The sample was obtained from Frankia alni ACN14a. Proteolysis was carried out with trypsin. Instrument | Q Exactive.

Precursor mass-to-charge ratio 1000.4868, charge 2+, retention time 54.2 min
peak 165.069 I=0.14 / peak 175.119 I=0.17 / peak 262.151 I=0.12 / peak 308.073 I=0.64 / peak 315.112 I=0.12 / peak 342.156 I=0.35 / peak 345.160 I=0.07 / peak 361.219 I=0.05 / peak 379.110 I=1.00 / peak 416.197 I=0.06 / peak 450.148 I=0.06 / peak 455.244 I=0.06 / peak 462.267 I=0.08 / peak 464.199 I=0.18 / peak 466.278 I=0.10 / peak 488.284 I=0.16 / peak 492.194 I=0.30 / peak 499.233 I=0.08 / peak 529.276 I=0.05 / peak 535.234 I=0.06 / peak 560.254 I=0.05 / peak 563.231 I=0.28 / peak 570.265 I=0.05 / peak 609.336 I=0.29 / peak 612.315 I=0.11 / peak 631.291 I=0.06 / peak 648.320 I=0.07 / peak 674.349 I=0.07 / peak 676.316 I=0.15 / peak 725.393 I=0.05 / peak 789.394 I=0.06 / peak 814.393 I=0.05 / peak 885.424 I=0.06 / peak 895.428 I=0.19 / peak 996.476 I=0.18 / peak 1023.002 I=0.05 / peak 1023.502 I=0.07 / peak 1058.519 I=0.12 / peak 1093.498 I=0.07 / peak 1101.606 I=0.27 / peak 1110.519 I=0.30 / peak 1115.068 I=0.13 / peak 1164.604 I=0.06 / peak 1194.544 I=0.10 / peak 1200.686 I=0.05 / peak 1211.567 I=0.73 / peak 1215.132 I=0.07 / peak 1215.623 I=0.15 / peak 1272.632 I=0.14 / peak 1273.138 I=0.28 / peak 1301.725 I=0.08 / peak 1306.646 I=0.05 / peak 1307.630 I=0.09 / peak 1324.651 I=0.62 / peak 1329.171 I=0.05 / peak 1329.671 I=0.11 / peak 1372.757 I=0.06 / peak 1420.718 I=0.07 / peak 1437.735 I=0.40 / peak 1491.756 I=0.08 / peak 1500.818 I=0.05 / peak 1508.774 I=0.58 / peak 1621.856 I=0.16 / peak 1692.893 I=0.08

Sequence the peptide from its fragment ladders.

The precursor has m/z 1000.4868 and charge 2+, which gives a neutral mass of 1998.959 Da.

Start at 19.018 (water plus a proton) and follow the y series from the C-terminus:
y1 175.119: +156.101 = R
y2 262.151: +87.032 = S
y3 361.219: +99.068 = V
y4 462.267: +101.048 = T
y5 609.336: +147.069 = F
y ion 895.428: +286.092 = a gap that this step does not resolve
y ion 996.476: +101.048 = T
y ion 1110.519: +114.043 = N
y ion 1211.567: +101.048 = T
y ion 1324.651: +113.084 = L/I
y ion 1437.735: +113.084 = L/I
y ion 1508.774: +71.039 = A
y ion 1621.856: +113.082 = L/I
y ion 1692.893: +71.037 = A
MH+ exceeds the last y ion by 307.07, corresponding to possibly C(+57.02) + M(+15.99) (order not shown)

b-ion ladder, read starting at the N-terminus, from a single proton (1.007):
b2 308.073: +307.066 = possibly C(+57.02) + M(+15.99) (order not shown)
b3 379.110: +71.037 = A
b4 492.194: +113.084 = L/I
b5 563.231: +71.037 = A
b6 676.316: +113.085 = L/I
b7 789.394: +113.078 = L/I

Result: [307.066]ALALLTNT[286.092]FTVSR, incomplete where a mass is shown. Leu and Ile weigh the same, so both are written L.

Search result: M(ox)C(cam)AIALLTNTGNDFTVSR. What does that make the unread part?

M(ox)C(cam) accounts for the 307.066 gap (calc. 307.066).
GND accounts for the 286.092 gap (calc. 286.091).
Its calculated mass is 1998.950 Da, and the precursor gives 1998.959.

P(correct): 0.99
What each peak is: 379.110: b3 | 1211.567: y11 | 308.073: b2 | 1324.651: y12 | 1508.774: y14 | 1437.735: y13 | 492.194: b4 | 1110.519: y10 | 609.336: y5 | 563.231: b5 | 895.428: y8 | 996.476: y9 | 464.199: a4 | 175.119: y1 | 1621.856: y15 | 676.316: b6 | 315.112: b3-CH4SO | 262.151: y2 | 612.315: b6-CH4SO | 1194.544: y11-NH3 | 1307.630: y12-NH3 | 499.233: b5-CH4SO | 462.267: y4 | 1692.893: y16 | 1491.756: y14-NH3 | 648.320: a6 | 345.160: int C(cam)AI | 1093.498: y10-NH3 | 1420.718: y13-NH3 | 416.197: int C(cam)AIA | 535.234: a5 | 789.394: b7 | 361.219: y3 | 1306.646: y12-H2O
Probably co-isolated: VVTEAGAATVPAEAQFIIGR, charge 2, m/z 1000.55; its peaks: 1101.606: y10 | 1301.725: y12 | 1372.757: y13 | 1500.818: y15